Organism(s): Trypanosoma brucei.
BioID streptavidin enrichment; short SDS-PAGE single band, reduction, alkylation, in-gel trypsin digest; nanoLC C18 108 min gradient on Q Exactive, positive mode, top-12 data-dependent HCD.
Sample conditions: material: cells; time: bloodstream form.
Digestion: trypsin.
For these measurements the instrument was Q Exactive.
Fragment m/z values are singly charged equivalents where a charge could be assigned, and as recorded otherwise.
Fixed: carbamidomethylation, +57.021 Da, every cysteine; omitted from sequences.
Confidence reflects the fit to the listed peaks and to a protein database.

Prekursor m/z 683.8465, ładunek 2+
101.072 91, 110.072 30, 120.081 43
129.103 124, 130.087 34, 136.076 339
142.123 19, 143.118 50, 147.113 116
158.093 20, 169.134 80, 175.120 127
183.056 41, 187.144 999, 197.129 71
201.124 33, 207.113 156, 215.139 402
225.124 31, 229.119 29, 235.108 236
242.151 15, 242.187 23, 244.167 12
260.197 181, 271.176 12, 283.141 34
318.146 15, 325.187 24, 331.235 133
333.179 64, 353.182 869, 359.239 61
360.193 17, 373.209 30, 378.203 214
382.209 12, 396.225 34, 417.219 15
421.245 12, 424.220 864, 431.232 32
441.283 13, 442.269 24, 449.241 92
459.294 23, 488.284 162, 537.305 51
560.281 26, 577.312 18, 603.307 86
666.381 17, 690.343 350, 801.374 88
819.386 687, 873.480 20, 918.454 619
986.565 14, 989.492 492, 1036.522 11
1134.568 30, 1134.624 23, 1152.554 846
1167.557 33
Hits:
1. TIYAVESDEALR (prob. 99%)
Elemental formula: C59H95N15O22; Precursor mass error: +0.6 ppm; Bond coverage: 9 of 11; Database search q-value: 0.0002; From protein: AP-1 complex subunit gamma (Tb04.5E12.910, Q580A4); Protein positions: 296-307; Organism: Trypanosoma brucei; Neutral mass: 1365.678 Da
Annotation:
imm(Y) 136.076
y1-NH3+ 158.093
y1+ 175.120
a2+ 187.144
b2-H2O+ 197.129
int VE-CO 201.124
int YA-CO 207.113
b2+ 215.139
int VE 229.119
int YA 235.108
y2-NH3+ 271.176
y3+ 359.239
b3-H2O+ 360.193
b3+ 378.203
a4+ 421.245
b4-H2O+ 431.232
b4+ 449.241
y4+ 488.284
y5+ 603.307
y6+ 690.343
y7-H2O+ 801.374
y7+ 819.386
y8+ 918.454
y9+ 989.492
y10+ 1152.554